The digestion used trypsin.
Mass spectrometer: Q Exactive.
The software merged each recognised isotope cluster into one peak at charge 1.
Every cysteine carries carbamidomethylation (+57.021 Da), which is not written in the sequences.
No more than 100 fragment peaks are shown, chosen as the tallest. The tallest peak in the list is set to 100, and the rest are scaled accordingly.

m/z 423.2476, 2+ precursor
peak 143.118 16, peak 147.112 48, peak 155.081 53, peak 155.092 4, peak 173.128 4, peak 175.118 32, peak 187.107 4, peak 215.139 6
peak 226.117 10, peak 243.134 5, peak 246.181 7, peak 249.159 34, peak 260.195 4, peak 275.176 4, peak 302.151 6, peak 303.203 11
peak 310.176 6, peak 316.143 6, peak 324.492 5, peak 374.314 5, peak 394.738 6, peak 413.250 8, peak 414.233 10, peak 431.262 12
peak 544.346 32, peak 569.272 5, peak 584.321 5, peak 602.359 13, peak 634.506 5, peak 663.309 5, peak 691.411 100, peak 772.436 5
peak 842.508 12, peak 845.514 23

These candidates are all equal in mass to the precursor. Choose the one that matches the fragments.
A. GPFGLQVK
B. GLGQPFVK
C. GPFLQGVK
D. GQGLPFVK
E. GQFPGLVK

Best fit: C
Counting the matched b and y ions gives 7 for A, 3 for B, 9 for C, 3 for D and 3 for E.

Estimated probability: 0.99
Explained peaks: y6 at 691.411 | b2 at 155.081 | y1 at 147.112 | y5 at 544.346 | y4 at 431.262 | y3 at 303.203 | y4-NH3 at 414.233 | y4-H2O at 413.250 | y2 at 246.181 | b3 at 302.151 | y7^2 at 394.738